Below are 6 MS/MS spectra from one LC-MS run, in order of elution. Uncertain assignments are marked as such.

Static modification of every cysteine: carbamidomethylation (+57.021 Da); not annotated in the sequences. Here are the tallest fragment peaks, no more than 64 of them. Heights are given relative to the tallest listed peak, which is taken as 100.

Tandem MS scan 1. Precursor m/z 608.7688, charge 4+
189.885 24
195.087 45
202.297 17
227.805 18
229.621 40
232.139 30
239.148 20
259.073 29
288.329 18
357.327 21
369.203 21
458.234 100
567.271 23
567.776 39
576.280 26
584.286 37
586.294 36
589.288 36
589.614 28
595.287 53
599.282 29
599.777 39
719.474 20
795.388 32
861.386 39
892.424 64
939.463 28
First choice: no confident match

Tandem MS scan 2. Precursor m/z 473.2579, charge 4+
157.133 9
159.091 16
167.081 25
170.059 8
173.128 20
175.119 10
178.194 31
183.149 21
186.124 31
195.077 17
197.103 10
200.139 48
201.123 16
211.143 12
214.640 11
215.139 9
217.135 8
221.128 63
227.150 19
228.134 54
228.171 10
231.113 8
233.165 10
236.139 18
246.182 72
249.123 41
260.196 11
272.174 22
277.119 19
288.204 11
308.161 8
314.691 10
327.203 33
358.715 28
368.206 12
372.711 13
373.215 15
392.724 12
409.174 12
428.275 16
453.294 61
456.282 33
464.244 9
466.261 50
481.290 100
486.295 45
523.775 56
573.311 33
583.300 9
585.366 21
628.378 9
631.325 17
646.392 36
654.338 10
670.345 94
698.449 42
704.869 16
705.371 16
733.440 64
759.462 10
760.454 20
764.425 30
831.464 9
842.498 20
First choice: no confident match

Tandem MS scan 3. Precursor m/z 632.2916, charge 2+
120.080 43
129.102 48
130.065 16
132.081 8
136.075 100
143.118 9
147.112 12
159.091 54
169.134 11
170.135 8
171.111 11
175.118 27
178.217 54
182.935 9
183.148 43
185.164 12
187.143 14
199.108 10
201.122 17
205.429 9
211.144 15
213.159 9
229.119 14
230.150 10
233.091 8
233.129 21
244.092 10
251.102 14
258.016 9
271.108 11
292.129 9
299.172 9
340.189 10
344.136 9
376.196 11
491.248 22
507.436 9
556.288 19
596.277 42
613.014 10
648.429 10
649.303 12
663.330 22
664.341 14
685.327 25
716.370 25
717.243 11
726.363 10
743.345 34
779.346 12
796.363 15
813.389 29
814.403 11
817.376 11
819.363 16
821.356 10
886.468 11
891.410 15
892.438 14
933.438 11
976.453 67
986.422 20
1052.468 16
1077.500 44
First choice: WTYQEFFSR, 0.98
Molecular formula: C61H78N14O16; Calculated mass: 1262.5720 Da; Error: -2.7 ppm
Ions assigned: Imm-Y (136.075), y7 (976.453), Imm-W (159.091), y8 (1077.500), Imm-F (120.080), y6 (813.389), y1 (175.118), y5 (685.327), y4 (556.288), y6-NH3 (796.363)

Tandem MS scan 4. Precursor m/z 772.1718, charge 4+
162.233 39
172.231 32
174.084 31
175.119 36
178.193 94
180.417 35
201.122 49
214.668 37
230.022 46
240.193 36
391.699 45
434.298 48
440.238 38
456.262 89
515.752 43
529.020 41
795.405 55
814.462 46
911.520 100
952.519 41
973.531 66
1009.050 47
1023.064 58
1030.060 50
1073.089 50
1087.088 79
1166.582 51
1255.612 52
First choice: no confident match

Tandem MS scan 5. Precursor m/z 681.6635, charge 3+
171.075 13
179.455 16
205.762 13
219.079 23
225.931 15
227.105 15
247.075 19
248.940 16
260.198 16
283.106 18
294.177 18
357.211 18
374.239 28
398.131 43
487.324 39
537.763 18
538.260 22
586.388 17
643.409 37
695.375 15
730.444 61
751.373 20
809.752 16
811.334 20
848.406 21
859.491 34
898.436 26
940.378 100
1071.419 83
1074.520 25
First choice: no reliable match

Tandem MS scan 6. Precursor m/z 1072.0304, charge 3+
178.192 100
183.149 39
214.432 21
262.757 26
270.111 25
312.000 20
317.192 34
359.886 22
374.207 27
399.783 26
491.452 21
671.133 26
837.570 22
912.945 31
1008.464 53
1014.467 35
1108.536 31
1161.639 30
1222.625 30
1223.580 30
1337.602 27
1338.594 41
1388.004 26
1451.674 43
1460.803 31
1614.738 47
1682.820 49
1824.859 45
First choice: no reliable match

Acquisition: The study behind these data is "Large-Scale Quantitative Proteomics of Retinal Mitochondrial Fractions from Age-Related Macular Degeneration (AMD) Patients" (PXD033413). The sample under study is from Homo sapiens. Digestion protease: trypsin. Instrument used: Orbitrap Fusion Lumos.